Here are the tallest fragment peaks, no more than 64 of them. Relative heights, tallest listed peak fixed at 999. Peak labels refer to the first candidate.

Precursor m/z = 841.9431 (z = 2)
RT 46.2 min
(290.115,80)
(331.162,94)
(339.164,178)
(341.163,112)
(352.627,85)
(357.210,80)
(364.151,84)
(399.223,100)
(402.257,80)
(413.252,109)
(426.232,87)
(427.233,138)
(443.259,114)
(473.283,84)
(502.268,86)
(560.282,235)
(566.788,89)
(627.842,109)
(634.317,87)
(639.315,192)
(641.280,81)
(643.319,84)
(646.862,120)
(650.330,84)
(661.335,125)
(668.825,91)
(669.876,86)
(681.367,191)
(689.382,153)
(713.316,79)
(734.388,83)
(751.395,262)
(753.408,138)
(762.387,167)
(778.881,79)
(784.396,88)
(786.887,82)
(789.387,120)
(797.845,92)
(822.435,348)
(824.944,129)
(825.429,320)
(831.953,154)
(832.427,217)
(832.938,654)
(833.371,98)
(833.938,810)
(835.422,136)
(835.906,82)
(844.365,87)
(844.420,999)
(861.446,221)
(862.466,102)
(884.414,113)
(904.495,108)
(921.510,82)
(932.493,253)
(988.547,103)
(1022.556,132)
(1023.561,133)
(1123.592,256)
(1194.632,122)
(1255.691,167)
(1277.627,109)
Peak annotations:
  751.395 y7
  822.435 y8 +A
  921.510 y9 +V
  1022.556 y10 +T
  1123.592 y11 +T
  1194.632 y12 +A
  560.282 b6
  661.335 b7 +T
  762.387 b8 +T
  861.446 b9 +V
  932.493 b10 +A
  502.268 b11^2 +A
  904.495 y9-NH3
  643.319 b7-H2O
  844.420 b9-NH3
  734.388 a8
  832.938 precursor-H2O^2
  290.115 int. GTM
  364.151 int. TDF
  1023.561 y10 M+1
What it could be:
  KAGTMATTVAAGTDFLK	highly likely, 90%
Mods: none | Theoretical neutral mass: 1681.8709 Da | Matched intensity: 44% | Cleavages seen: 7 of 16 | Order taken from the database: K1-M5, G12-K17

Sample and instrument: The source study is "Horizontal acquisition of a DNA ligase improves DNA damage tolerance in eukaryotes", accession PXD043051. Species sampled: Adineta vaga. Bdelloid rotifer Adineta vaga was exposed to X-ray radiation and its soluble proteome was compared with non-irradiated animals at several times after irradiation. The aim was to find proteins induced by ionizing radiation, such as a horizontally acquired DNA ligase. Sample conditions: material: whole animal soluble protein extract. Protein digestion was performed with trypsin. Mass spectrometer used: timsTOF Pro.